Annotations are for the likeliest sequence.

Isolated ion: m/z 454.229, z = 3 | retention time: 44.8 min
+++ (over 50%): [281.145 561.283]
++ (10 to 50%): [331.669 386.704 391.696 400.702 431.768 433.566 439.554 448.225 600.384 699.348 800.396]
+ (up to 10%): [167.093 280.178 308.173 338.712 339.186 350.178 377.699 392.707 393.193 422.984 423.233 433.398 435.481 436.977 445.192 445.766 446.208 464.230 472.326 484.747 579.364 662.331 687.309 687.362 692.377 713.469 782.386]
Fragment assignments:
281.145 y5++
331.669 y6++
350.178 b6++
391.696 b7-H2O++
393.193 y3
400.702 b7++
448.225 prec-H2O+++
464.230 y4
484.747 b9++
561.283 y5
662.331 y6
699.348 b6
782.386 b7-H2O
800.396 b7
Leading candidate: LSHDFVTPAMSR [0.90]
Modifications: none | Calculated mass: 1359.6605 Da | Intensity explained: 64% | Protein: Borealin (Cdca8, Q8BHX3) | Taxon: Mus musculus | Residues the ladder does not order: L1-V6, M10-R12

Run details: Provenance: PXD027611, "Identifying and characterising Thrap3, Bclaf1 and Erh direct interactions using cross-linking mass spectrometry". Source species: Mus musculus. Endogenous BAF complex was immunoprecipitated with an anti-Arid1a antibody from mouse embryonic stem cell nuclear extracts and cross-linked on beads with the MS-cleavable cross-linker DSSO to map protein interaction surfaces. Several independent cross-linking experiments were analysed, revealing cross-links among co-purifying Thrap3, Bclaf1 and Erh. Experimental condition: strain: mouse embryonic stem cells; material: nuclear extract; treatment: DSSO cross-linking; extract: anti-ARID1A immunoprecipitation, high-pH reversed-phase fractionated. The sample was digested using trypsin. Acquired on Orbitrap Fusion Lumos with CID.